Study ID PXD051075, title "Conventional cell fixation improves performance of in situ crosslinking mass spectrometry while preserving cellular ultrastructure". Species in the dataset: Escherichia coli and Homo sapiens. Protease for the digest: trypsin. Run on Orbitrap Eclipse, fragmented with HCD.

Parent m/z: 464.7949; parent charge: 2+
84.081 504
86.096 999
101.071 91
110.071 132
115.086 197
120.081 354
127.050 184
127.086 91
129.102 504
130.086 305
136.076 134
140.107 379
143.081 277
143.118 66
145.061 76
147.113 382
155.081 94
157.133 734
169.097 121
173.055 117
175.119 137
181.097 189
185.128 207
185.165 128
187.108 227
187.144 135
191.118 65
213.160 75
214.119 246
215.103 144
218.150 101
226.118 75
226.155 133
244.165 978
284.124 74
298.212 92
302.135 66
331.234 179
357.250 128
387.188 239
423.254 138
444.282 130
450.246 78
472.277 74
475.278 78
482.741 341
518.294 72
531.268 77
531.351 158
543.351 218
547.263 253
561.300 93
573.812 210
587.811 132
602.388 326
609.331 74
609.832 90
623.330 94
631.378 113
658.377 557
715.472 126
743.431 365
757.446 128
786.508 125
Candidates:
- AAALASLK(+56.03)K [90%]
Mods: propionylation on K8; Chemical formula: C42H77N11O12; Calculated mass: 927.5753 Da; Intensity explained: 32%; Backbone bonds with an ion: 6 of 8; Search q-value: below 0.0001; Protein: Serine palmitoyltransferase 1 (SPTLC1, O15269); Species: Homo sapiens
Peak annotations: y1 at 147.113 | y2 at 331.234 | y4 at 531.351 | y5 at 602.388 | y6 at 715.472 | y7 at 786.508 | b2 at 143.081 | b3 at 214.119 | y1-18 at 129.102 | y1-17 at 130.086 | a2 at 115.086 | immonium K-17 at 84.081 | immonium L/I at 86.096